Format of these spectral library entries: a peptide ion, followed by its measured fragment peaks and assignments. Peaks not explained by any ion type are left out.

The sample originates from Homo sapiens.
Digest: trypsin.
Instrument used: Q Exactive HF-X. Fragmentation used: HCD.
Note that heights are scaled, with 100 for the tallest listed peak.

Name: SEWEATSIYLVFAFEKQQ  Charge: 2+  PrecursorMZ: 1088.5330
#1 {159.09, 100.0} W immonium
#2 {257.12, 26.1} y2-H2O
#3 {258.11, 13.4} y2-NH3
#4 {275.13, 22.4} y2
#5 {387.17, 21.3} int WEA
#6 {403.16, 36.8} b3
#7 {403.23, 54.8} y3
#8 {532.20, 23.2} b4
#9 {533.27, 18.8} int FEKQ
#10 {679.34, 39.8} y5
#11 {686.27, 27.7} b6-H2O
#12 {750.38, 42.9} y6
#13 {886.38, 22.1} b8-H2O
#14 {897.44, 62.2} y7
#15 {996.52, 29.7} y8
#16 {1272.64, 32.1} y10
#17 {1472.77, 29.5} y12
Certainty: 99%

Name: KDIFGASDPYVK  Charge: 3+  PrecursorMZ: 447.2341
#1 {120.08, 100.0} F immonium
#2 {129.10, 20.0} y1-H2O
#3 {130.09, 5.9} y1-NH3
#4 {136.08, 9.8} Y immonium
#5 {147.11, 13.4} y1
#6 {244.13, 6.3} b2
#7 {246.18, 9.1} y2
#8 {253.65, 10.2} y4²⁺
#9 {357.21, 9.6} b3
#10 {360.19, 5.4} b7²⁺
#11 {409.24, 3.7} y3
#12 {506.30, 32.8} y4
#13 {561.30, 16.2} b5
#14 {621.32, 3.3} y5
#15 {632.34, 7.5} b6
#16 {708.36, 7.8} y6
Certainty: 99%

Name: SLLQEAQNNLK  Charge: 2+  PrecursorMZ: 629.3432
#1 {87.06, 5.0} N immonium
#2 {101.07, 14.3} Q immonium
#3 {102.06, 11.3} E immonium
#4 {129.10, 33.4} y1-H2O
#5 {130.09, 7.6} y1-NH3
#6 {147.11, 16.2} y1
#7 {173.13, 100.0} a2
#8 {183.11, 6.5} b2-H2O
#9 {201.12, 92.1} b2
#10 {260.20, 4.1} y2
#11 {314.21, 4.7} b3
#12 {463.74, 7.8} y8-H2O²⁺
#13 {616.34, 5.0} y5
#14 {687.38, 12.7} y6
#15 {816.42, 19.5} y7
#16 {927.45, 10.2} y8-NH3
#17 {944.48, 11.8} y8
#18 {1057.57, 7.4} y9
Certainty: 99%